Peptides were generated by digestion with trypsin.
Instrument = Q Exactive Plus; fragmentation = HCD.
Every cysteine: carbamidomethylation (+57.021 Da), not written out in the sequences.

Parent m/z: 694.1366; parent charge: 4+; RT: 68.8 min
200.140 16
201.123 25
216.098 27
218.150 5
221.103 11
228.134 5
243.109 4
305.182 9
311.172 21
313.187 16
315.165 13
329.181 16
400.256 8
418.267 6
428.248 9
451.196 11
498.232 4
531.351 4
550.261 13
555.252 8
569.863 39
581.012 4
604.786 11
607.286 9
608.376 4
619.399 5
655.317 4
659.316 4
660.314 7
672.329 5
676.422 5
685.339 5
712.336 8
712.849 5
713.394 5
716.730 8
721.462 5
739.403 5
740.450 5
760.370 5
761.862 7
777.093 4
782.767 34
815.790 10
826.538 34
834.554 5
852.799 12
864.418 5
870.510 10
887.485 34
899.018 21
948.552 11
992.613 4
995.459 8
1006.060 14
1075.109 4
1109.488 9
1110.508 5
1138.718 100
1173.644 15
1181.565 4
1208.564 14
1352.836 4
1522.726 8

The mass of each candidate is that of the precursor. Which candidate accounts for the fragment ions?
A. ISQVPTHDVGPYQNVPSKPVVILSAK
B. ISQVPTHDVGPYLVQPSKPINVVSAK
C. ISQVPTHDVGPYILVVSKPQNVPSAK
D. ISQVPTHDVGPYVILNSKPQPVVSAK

Selected: A, ISQVPTHDVGPYQNVPSKPVVILSAK. b and y ions that find a matching peak: 23 for A, 16 for B, 16 for C and 16 for D.

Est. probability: 99%
Labelled peaks: 200.140 y2-H2O+, 201.123 b2+, 216.098 internal SQ, 218.150 y2+, 228.134 internal QV, 243.109 internal QN, 305.182 y3+, 311.172 b3-H2O+, 313.187 internal PSK, 315.165 internal SQV, 329.181 b3+, 400.256 y4-H2O+, 418.267 y4+, 428.248 b4+, 451.196 internal PTHD, 531.351 y5+, 550.261 internal PTHDV, 569.863 y11++, 607.286 internal PTHDVG, 608.376 internal PSKPVV, 619.399 y12++, 676.422 y13++, 716.730 y20+++, 740.450 y14++, 760.370 b14-NH3++, 782.767 y22+++, 815.790 y23+++, 826.538 y8+, 852.799 b24+++, 870.510 y16++, 887.485 y25+++, 899.018 y17++, 948.552 y18++, 1006.060 y19++, 1138.718 y11+, 1173.644 y22++